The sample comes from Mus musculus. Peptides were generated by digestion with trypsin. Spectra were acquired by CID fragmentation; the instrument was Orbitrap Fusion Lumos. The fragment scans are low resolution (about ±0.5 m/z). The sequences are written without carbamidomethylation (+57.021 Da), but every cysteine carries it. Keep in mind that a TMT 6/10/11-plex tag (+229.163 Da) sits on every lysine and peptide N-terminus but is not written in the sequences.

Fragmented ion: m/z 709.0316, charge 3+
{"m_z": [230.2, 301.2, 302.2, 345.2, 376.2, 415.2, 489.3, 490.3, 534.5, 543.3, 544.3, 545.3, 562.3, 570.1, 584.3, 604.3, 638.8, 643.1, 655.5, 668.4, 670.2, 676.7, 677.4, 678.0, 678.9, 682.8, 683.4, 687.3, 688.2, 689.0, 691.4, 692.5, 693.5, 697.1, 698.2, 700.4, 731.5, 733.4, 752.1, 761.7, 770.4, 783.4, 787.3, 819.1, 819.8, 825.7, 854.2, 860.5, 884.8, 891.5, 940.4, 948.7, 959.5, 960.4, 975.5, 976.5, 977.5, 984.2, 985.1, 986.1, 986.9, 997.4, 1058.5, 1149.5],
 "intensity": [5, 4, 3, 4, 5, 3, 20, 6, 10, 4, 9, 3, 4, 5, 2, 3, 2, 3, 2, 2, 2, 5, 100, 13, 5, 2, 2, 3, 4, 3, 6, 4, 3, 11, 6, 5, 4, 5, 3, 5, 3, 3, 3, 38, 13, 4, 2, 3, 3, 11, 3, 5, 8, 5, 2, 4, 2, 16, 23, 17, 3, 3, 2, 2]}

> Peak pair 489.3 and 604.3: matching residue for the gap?
The distance between the peaks is 115.0, which fits the residue mass of aspartate (D), 115.0.

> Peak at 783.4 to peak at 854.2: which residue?
The distance between the peaks is 70.8, which fits the residue mass of alanine (A), 71.0.

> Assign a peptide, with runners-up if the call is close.
DMFCAGRVPEEDLK
Estimated confidence: very high
Alternatives: none

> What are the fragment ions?
b_1 at 345.2 | y_1 at 376.2 | y_2 at 489.3 | y_2 iso1 at 490.3 | b_7²⁺ at 534.5 | y_3 at 604.3 | b_10²⁺ at 697.1 | y_4 at 733.4 | b_4 at 783.4 | b_12²⁺ at 819.1 | b_5 at 854.2 | y_6 at 959.5 | y_6 iso1 at 960.4 | y_7 at 1058.5